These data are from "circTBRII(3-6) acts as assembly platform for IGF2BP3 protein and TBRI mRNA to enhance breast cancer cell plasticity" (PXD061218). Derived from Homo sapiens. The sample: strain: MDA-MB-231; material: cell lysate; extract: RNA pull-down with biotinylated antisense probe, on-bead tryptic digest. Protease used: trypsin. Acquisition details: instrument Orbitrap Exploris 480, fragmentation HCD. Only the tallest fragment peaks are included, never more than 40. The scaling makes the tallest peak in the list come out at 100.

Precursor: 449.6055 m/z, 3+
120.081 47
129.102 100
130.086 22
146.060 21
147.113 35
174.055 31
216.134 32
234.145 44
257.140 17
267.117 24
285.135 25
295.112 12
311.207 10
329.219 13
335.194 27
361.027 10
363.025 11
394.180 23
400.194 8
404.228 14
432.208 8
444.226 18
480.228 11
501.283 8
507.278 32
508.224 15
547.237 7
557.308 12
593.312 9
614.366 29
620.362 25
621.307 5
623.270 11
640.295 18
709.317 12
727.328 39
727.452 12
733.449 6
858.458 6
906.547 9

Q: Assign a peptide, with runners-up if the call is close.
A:
#1 KQFPLIISSVSK, probability 0.99

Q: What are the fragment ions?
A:
m/z 147.113: y(1) +K
m/z 234.145: y(2) +S
m/z 507.278: y(5) +SSV
m/z 620.362: y(6) +I
m/z 733.449: y(7) +I
m/z 404.228: b(3) +KQF
m/z 501.283: b(4) +P
m/z 614.366: b(5) +L
m/z 727.452: b(6) +I
m/z 129.102: y(1)-H2O
m/z 130.086: y(1)-NH3
m/z 216.134: y(2)-H2O
m/z 120.081: b(2)-H2O++

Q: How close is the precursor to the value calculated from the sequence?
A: Referenced to the computed m/z of 449.6063, the error is -1.7 ppm.

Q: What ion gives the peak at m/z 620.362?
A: The peak at m/z 620.362 is assigned to y(6), which represents the last 6 residues (ISSVSK), charge 1+.